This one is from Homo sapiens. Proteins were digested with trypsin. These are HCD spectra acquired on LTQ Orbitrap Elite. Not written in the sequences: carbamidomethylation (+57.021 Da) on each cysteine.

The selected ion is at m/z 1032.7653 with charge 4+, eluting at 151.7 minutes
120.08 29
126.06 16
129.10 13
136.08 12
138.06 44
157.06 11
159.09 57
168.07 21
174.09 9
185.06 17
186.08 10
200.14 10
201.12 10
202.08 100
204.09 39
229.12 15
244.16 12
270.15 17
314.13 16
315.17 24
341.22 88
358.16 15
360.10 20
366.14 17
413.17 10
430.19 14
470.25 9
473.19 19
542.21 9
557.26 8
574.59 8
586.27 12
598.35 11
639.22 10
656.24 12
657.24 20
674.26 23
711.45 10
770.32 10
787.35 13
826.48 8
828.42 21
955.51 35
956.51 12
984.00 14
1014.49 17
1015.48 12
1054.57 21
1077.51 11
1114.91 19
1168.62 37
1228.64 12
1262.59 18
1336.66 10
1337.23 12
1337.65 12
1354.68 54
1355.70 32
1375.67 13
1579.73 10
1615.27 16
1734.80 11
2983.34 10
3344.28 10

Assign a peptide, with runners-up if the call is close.
SNLDEDIIAEENIVSRSEFPESWLWNVEDLKEPPK (confidence 90%)

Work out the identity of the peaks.
m/z 244.16: y2 +PK
m/z 341.22: y3 +P
m/z 470.25: y4 +E
m/z 598.35: y5 +K
m/z 711.45: y6 +L
m/z 826.48: y7 +D
m/z 955.51: y8 +E
m/z 1054.57: y9 +V
m/z 1168.62: y10 +N
m/z 1354.68: y11 +W
m/z 984.00: y16++
m/z 1336.66: y22++
m/z 202.08: b2 +SN
m/z 315.17: b3 +L
m/z 430.19: b4 +D
m/z 674.26: b6 +ED
m/z 787.35: b7 +I
m/z 129.10: y1-H2O
m/z 1337.65: y11-NH3
m/z 185.06: b2-NH3
m/z 413.17: b4-NH3
m/z 542.21: b5-NH3
m/z 656.24: b6-H2O
m/z 657.24: b6-NH3
m/z 770.32: b7-NH3
m/z 174.09: a2
m/z 201.12: int. LD-CO
m/z 229.12: int. LD
m/z 314.13: int. PES
m/z 358.16: int. LDE
m/z 360.10: int. DED
m/z 473.19: int. LDED
m/z 120.08: imm(F)
m/z 159.09: imm(W)

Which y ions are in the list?
y2, y3, y4, y5, y6, y7, y8, y9, y10, y11, y16 and y22.

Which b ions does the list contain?
b2, b3, b4, b6 and b7.